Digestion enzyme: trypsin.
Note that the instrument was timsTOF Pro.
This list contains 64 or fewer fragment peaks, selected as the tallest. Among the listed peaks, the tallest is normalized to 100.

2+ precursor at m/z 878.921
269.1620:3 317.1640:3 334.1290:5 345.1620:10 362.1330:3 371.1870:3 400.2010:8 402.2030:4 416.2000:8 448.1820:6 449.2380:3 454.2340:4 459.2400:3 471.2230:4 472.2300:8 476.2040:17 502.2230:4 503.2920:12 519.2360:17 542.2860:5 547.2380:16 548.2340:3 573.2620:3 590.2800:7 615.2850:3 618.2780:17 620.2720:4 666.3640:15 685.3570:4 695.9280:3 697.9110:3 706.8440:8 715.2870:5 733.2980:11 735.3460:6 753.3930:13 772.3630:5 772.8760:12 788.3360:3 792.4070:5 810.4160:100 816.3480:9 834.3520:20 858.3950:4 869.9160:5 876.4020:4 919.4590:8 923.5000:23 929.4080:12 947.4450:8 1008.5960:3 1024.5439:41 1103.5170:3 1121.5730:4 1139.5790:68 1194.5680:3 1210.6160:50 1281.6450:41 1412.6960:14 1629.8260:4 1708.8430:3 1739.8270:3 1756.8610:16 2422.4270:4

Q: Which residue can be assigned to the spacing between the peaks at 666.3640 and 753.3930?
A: The gap is 87.0290, which matches serine (S), residue mass 87.0320.

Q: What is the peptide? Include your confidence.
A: GGVMMAADTLGSYGSLAR - very high, 99%

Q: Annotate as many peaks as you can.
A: 317.1640 a4+, 334.1290 int. MMA, 345.1620 b4+, 476.2040 b5+, 503.2920 y5+, 547.2380 b6+, 590.2800 a7+, 618.2780 b7+, 666.3640 y6+, 706.8440 y14++, 715.2870 b8-H2O+, 733.2980 b8+, 753.3930 y7+, 772.3630 y15++, 792.4070 y8-H2O+, 810.4160 y8+, 816.3480 b9-H2O+, 834.3520 b9+, 869.9160 parent-H2O++, 923.5000 y9+, 929.4080 b10-H2O+, 947.4450 b10+, 1024.5439 y10+, 1121.5730 y11-H2O+, 1139.5790 y11+, 1210.6160 y12+, 1281.6450 y13+, 1412.6960 y14+

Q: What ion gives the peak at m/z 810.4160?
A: Ion y8+ is the peak at m/z 810.4160: the last 8 residues (GSYGSLAR), charge 1+.

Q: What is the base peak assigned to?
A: The identity of the m/z 810.4160 peak is y8+: the last 8 residues (GSYGSLAR), charge 1+.

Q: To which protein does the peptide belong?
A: Proteasome subunit beta (AM587_10010161, W2MSG2), residues 24 to 41.

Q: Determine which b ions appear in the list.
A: b4, b5, b6, b7, b8, b9 and b10.